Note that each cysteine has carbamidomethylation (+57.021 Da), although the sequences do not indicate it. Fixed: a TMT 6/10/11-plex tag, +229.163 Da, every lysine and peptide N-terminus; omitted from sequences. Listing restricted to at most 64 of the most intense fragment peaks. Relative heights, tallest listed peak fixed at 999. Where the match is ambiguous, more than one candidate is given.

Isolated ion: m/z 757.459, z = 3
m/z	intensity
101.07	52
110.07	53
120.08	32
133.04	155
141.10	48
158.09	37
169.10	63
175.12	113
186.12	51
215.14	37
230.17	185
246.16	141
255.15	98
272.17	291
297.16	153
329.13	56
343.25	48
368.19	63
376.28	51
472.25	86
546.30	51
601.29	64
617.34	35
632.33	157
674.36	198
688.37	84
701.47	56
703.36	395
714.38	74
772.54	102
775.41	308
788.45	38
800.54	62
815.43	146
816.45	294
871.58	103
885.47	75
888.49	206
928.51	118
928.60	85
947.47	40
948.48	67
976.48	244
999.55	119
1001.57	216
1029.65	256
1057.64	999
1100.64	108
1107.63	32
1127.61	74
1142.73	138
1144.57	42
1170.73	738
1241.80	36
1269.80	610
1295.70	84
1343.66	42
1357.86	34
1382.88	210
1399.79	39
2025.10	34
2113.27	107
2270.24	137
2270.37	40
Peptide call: KNVAGEIVLITGAGSGLGR, 99%
PTMs: only the fixed ones
Intensity explained: 57%
From protein: Epidermal retinol dehydrogenase 2 (SDR16C5, Q8N3Y7)
Residues: 36-54
Protein's organism: Homo sapiens
Fragment assignments:
y1-NH3 158.09
y1 175.12
internal IT 215.14
whole tag 230.17
y5-NH3 472.25
y6 546.30
y7 617.34
y8 674.36
b2 701.47
a3 772.54
y9 775.41
b3 800.54
b4 871.58
y10 888.49
b5 928.60
y11 1001.57
a6 1029.65
b6 1057.64
y12 1100.64
a7 1142.73
b7 1170.73
a8 1241.80
b8 1269.80
b9 1382.88
y15 1399.79
prec 2270.37

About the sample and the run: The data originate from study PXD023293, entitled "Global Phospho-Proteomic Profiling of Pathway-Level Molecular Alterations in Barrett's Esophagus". Taxon: Homo sapiens. Conditions of this sample: material: esophageal biopsy; multiplexed: Barrett's esophagus, paired adjacent normal and non-Barrett's control biopsies. The proteins underwent trypsin digestion. The peptides were measured on Q Exactive HF-X. Fragment m/z values are singly charged equivalents where a charge could be assigned, and as recorded otherwise.